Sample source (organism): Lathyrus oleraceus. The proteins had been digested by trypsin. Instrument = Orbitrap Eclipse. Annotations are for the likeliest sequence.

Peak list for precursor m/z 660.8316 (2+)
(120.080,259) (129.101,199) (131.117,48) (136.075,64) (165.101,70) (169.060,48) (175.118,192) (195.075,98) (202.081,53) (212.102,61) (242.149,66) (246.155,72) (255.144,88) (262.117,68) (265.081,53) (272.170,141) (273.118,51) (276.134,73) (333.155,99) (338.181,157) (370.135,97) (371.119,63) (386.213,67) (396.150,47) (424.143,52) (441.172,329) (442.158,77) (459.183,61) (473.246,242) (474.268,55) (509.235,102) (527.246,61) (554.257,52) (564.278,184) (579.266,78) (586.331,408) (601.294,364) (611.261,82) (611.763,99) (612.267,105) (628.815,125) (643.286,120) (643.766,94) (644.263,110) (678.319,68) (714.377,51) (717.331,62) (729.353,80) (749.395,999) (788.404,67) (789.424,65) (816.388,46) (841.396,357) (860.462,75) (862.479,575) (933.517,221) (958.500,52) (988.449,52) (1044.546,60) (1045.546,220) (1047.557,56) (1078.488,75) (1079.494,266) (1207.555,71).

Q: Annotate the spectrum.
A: 175.118 = y(1) +R; 272.170 = y(2) +P; 386.213 = y(3) +N; 473.246 = y(4) +S; 586.331 = y(5) +L; 749.395 = y(6) +Y; 862.479 = y(7) +L; 933.517 = y(8) +A; 1047.557 = y(9) +N; 459.183 = b(5); 255.144 = y(2)-NH3; 169.060 = b(2)-H2O; 370.135 = b(4)-H2O; 371.119 = b(4)-NH3; 441.172 = b(5)-H2O; 442.158 = b(5)-NH3; 554.257 = b(6)-H2O; 202.081 = int. SN; 212.102 = int. NP; 273.118 = int. SNA; 136.075 = imm(Y)

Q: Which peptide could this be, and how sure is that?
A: EGSNALYLSNPR
Est. probability: 0.99

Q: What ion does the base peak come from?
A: m/z 749.395 is y(6): the last 6 residues (YLSNPR), charge 1+.